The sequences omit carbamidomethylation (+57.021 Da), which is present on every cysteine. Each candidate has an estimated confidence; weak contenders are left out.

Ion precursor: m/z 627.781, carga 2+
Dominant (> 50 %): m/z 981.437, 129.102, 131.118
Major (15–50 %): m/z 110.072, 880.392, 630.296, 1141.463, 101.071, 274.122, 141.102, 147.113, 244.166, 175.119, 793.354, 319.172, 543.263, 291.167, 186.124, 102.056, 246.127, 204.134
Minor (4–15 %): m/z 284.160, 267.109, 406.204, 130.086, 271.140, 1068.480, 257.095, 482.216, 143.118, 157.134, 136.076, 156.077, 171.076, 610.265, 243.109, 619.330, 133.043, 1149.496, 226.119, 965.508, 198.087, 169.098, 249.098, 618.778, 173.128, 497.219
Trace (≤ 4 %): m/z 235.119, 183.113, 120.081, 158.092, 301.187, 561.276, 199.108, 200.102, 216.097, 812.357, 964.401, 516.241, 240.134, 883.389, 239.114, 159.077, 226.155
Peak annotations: 175.119 y1, 319.172 y3, 406.204 y4, 543.263 y5, 630.296 y6, 793.354 y7, 880.392 y8, 981.437 y9, 1141.463 y10, 274.122 b2, 158.092 y1-NH3, 482.216 y9-H2O++, 246.127 a2, 618.778 precursor-H2O++, 110.072 imm H, 133.043 imm C(cam), 136.076 imm Y
Hits:
  LCTSYSHSGSR: 0.99
Calculated monoisotopic mass: 1253.5459 Da
Intensity explained: 44%
Cleavages seen: 9 of 10
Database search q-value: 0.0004
Neutral mass: 1253.547 Da
Residues the ladder does not order: G9-S10

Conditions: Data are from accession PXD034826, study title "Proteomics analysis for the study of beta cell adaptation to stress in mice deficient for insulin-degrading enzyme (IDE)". The sample was prepared from Mus musculus. Conditions of this sample: strain: NOD; material: pancreatic islets. The peptides result from digestion with trypsin. The peptides were measured on timsTOF. Processing: isotope clusters collapsed and converted to charge 1; other peaks left as measured.